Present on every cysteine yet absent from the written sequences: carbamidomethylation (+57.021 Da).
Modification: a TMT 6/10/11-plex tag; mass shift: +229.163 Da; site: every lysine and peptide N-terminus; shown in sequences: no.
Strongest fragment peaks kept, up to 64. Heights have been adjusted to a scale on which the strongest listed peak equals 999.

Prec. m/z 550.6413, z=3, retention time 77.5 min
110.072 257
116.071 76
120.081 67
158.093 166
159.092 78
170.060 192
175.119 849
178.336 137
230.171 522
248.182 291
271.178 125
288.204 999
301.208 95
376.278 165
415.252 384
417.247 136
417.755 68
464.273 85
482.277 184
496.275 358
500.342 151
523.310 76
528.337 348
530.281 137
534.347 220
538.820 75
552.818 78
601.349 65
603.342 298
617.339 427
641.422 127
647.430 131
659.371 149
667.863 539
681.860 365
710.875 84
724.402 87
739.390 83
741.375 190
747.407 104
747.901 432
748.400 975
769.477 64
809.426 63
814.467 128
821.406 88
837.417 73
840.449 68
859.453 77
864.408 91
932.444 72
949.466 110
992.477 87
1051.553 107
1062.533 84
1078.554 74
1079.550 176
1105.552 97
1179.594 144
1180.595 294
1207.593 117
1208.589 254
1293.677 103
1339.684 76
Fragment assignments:
288.204	y2
175.119	y1
230.171	intact tag
415.252	b2
528.337	b3
158.093	y1-NH3
500.342	a3
659.371	y5
417.247	y3
641.422	b4
271.178	y2-NH3
1105.552	y9-NH3
301.208	b1
864.408	y7-NH3
992.477	y8-NH3
769.477	b5
Suggested sequence: ANLLQAEIEELR, carrying a sodium ion in place of a proton (+21.982 Da) at an undetermined site - 90%

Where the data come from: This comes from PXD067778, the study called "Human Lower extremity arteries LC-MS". Organism: Homo sapiens. Experimental condition: material: lower extremity artery. Digestion of the proteins employed trypsin. Note that the data were acquired on TripleTOF 5600 with HCD fragmentation.